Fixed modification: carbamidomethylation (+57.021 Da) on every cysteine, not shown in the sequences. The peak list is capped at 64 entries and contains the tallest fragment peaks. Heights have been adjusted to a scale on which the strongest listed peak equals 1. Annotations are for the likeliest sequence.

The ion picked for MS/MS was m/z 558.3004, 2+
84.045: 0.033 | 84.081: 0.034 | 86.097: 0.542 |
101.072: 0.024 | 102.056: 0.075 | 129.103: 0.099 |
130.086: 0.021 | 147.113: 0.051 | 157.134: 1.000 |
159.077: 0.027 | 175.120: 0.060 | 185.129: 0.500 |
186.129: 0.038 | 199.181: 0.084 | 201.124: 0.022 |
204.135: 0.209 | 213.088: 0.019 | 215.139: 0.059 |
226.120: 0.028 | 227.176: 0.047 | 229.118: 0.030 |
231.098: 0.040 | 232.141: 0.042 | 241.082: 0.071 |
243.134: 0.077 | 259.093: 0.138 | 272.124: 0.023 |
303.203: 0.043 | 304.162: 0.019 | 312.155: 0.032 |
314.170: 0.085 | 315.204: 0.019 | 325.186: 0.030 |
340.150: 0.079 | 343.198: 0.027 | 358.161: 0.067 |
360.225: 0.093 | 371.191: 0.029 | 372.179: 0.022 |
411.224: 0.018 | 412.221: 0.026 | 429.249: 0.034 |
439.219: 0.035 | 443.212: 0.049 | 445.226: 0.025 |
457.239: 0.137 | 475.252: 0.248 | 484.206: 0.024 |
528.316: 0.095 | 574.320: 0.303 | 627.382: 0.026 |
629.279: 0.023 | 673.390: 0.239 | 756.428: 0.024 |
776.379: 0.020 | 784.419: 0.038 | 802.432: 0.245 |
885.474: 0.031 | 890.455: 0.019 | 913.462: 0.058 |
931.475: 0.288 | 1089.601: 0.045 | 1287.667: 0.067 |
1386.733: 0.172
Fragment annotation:
* 157.134 = a2
* 86.097 = immonium L/I
* 185.129 = b2
* 574.320 = y6
* 931.475 = y9
* 475.252 = y5
* 802.432 = y8
* 673.390 = y7
* 204.135 = y2
* 259.093 = internal EE
* 457.239 = y5-H2O
* 129.103 = y1-H2O
* 360.225 = y4
* 314.170 = b3
* 340.150 = internal EEV-H2O
* 243.134 = internal LE
* 102.056 = immonium E
* 241.082 = internal EE-H2O
* 358.161 = internal EEV
* 215.139 = internal LE-CO
* 913.462 = y9-H2O
* 147.113 = y1
* 443.212 = b4
* 303.203 = y3
* 231.098 = internal EE-CO
* 784.419 = y8-H2O
* 84.081 = immonium K-NH3
* 84.045 = immonium E-H2O
* 229.118 = internal EV
* 371.191 = internal VVS[Formyl]G
* 343.198 = y4-NH3
* 272.124 = internal VS[Formyl]G
* 372.179 = internal LEE
* 201.124 = internal EV-CO
* 130.086 = y1-NH3
Candidate: ALEEVVS[Formyl]GVGK, probable
Modified residues: formylation on S7 | Formula: C48H82N12O18 | Theoretical neutral mass: 1114.5870 Da | Share of listed intensity explained: 81% | Protein: Uncharacterized protein (SMACR_05559, A0A8S8ZTV1) | Location: 46-56 | Species: Sordaria macrospora | Order taken from the database: A1-L2

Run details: Organism of origin: Sordaria macrospora. Digest: trypsin. MS instrument: Q Exactive HF. Where isotope peaks gave a fragment's charge, it was converted to its singly charged m/z.